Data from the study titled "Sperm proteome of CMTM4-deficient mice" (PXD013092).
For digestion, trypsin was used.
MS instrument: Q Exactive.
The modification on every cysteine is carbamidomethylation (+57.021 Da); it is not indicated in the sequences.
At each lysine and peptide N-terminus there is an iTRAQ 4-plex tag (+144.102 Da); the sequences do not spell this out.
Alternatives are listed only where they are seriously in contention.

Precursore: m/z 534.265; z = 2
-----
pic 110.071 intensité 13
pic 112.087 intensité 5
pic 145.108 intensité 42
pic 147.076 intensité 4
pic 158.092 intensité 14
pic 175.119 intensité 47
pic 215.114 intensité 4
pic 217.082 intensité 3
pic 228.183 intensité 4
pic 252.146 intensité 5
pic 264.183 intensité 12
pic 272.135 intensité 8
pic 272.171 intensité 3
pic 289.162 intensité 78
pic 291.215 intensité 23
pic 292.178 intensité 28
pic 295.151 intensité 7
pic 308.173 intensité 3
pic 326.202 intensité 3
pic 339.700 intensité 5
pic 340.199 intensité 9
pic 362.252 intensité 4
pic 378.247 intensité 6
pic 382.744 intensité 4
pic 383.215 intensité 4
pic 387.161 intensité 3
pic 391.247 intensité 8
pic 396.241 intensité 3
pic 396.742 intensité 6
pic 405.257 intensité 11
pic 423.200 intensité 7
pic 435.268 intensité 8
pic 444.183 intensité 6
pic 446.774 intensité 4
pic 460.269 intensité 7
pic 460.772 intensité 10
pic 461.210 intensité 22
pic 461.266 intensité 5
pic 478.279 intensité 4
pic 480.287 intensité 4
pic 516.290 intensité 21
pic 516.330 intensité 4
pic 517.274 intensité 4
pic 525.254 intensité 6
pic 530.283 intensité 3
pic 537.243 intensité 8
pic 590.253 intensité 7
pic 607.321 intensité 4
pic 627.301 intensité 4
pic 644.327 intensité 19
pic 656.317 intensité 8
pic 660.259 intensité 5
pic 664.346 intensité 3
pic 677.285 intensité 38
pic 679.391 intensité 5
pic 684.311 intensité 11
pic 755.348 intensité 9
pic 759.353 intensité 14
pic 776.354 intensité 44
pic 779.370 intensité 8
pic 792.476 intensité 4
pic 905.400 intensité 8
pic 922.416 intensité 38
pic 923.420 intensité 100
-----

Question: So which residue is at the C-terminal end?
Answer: R, arginine.

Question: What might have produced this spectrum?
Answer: FVSEGDGGR
Probability correct: 0.99
Close rivals: -

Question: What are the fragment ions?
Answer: [(289.162, "y3"), (175.119, "y1"), (776.354, "y8"), (145.108, "tag ion"), (677.285, "y7"), (292.178, "b1"), (461.210, "y5"), (158.092, "y1-NH3"), (264.183, "a1"), (391.247, "b2"), (779.370, "b6"), (272.135, "y3-NH3"), (460.269, "b3-H2O"), (590.253, "y6"), (444.183, "y5-NH3"), (112.087, "R-NH3 immonium"), (660.259, "y7-NH3"), (478.279, "b3"), (607.321, "b4"), (215.114, "y2-NH3"), (217.082, "SE internal"), (387.161, "y4-NH3"), (664.346, "b5")]

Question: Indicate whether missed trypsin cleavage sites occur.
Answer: No missed cleavages.

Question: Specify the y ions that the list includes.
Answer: y1, y3, y5, y6, y7 and y8.

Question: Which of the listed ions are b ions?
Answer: b1, b2, b3, b4, b5 and b6.